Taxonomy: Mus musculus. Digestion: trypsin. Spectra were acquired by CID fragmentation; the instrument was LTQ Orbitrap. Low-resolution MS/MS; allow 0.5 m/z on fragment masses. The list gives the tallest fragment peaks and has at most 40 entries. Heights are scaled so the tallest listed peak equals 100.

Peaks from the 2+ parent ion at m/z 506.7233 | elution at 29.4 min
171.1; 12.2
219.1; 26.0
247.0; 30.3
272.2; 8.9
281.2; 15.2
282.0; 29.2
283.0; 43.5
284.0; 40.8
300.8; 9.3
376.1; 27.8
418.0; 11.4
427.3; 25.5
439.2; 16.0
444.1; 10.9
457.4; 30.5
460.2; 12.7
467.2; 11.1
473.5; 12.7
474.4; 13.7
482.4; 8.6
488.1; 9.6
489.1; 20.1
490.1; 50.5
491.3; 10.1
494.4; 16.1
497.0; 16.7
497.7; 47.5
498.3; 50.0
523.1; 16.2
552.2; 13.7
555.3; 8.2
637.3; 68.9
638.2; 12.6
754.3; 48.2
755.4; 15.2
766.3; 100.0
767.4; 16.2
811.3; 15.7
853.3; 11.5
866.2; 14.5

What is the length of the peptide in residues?
Number of residues: 8.

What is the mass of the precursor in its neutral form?
Take the m/z, subtract 1.00728, multiply what remains by 2, and you get 1011.432 Da.

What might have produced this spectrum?
DMEFSQQK, probability 95%

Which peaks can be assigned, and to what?
490.1 y4+, 637.3 y5+, 766.3 y6+, 247.0 b2+, 376.1 b3+, 523.1 b4+, 866.2 b7+, 219.1 a2+, 497.7 parent-H2O++, 491.3 y4+ M+1, 638.2 y5+ M+1, 767.4 y6+ M+1

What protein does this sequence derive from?
SURP and G-patch domain-containing protein 2 (Sugp2, Q8CH09), residues 986 to 993.

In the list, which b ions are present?
b2, b3, b4 and b7.